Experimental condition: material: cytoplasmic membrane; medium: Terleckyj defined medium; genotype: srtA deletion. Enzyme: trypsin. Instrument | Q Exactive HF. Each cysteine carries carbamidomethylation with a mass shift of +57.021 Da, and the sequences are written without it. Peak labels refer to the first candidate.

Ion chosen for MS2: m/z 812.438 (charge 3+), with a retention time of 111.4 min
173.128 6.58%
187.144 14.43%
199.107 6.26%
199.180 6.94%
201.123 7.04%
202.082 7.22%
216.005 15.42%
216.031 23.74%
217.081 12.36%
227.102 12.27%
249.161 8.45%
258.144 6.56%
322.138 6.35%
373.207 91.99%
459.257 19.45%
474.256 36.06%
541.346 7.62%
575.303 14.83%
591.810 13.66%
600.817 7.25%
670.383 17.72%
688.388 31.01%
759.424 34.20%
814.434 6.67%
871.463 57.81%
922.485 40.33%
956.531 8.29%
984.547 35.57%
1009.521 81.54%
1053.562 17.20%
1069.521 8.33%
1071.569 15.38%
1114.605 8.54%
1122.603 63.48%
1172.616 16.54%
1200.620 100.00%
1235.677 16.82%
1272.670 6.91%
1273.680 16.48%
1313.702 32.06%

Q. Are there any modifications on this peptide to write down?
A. No reportable modification.

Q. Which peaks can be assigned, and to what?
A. y3+ at 373.21, y4+ at 474.26, y5+ at 575.30, y6+ at 688.39, y7+ at 759.42, y8+ at 922.49, y9+ at 1009.52, y10+ at 1122.60, y11+ at 1235.68, b5+ at 541.35, b6+ at 670.38, b8+ at 814.43, b9+ at 871.46, b10+ at 984.55, b11+ at 1071.57, b12+ at 1200.62, b12++ at 600.82, b13+ at 1313.70, y2-H2O+ at 258.14, b11-H2O+ at 1053.56, b12-H2O++ at 591.81, int SL-CO at 173.13, int TP at 199.11, int SL at 201.12, int GSG at 202.08, int SE at 217.08, int PE at 227.10, int SYA at 322.14

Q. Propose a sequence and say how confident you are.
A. IRSLAEGSGLSEIISYALTTPEK
Estimated probability: 99%